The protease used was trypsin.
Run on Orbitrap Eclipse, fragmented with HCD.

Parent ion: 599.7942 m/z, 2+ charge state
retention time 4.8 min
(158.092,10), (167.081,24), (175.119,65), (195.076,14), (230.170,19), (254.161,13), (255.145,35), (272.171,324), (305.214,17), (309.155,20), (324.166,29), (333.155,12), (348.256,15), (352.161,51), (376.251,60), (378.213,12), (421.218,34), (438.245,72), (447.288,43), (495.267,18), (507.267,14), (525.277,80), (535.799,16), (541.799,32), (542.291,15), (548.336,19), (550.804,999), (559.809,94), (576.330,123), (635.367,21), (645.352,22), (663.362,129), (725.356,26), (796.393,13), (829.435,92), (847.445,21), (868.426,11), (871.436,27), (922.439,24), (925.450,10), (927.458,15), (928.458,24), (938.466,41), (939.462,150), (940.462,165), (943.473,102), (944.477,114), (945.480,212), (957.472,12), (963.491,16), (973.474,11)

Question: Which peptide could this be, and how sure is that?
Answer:
  (tmtpro)-AAESPS(ph)PR | secure, 99%

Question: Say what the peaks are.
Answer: y1-NH3 = 158.092, y1 = 175.119, y2-H2O = 254.161, y2-NH3 = 255.145, y2 = 272.171, tag ion = 305.214, a1 = 348.256, b1 = 376.251, y4-H3PO4 = 438.245, b2 = 447.288, y5-H3PO4 = 525.277, a3 = 548.336, parent-H3PO4++ = 550.804, b3 = 576.330, a4 = 635.367, b4-H2O = 645.352, b4 = 663.362, y7-H3PO4 = 725.356, b6-H3PO4 = 829.435